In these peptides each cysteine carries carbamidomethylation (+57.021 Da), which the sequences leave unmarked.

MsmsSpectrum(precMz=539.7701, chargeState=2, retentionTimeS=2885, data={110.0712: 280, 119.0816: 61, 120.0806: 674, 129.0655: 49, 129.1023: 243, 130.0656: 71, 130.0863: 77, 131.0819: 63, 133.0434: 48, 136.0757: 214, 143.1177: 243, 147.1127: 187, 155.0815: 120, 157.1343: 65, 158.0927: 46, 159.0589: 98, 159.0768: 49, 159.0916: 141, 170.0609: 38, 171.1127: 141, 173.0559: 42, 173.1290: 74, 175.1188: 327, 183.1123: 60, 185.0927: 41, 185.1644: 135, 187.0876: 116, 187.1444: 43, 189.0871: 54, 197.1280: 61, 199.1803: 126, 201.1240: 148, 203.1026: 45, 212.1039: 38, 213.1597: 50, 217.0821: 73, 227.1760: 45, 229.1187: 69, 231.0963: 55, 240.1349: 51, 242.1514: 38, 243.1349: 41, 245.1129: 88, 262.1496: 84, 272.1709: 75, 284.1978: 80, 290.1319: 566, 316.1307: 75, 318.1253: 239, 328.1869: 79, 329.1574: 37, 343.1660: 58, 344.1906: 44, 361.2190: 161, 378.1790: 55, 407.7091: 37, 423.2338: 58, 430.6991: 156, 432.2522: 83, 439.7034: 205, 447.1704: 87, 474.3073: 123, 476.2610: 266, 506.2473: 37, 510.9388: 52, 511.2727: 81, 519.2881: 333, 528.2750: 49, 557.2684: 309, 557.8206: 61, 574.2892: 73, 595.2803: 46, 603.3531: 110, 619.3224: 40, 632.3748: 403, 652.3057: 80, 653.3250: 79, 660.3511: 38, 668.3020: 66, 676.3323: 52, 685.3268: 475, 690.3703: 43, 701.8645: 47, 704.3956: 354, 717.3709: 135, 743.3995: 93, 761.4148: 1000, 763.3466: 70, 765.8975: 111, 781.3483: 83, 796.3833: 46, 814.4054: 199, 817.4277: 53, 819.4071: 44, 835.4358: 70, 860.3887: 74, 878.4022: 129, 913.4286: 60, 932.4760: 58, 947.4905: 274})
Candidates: {"MWELSAVSR": "high"}
PTMs: none | Mass error: -1.9 ppm | Explained intensity: 31% | Bond coverage: 8 of 8 | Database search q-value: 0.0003 | Observed mass: 1077.526 Da | Order not fixed by the main ion series: none
Ion assignments: 175.12 is y1 | 262.15 is y2 | 361.22 is y3 | 432.25 is y4 | 519.29 is y5 | 632.37 is y6 | 761.41 is y7 | 947.49 is y8 | 318.13 is b2 | 447.17 is b3 | 158.09 is y1-17 | 344.19 is y3-17 | 743.40 is y7-18 | 290.13 is a2 | 159.09 is immonium W

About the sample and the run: Organisms in this study: Homo sapiens and Mus musculus. Recorded for this sample: strain: C57BL/6; material: cerebellum; genotype: Sacs knockout; extract: whole tissue lysate (8 M urea); method: Orbitrap Exploris 480. The proteins had been digested by trypsin. Ion dissociation was performed by HCD.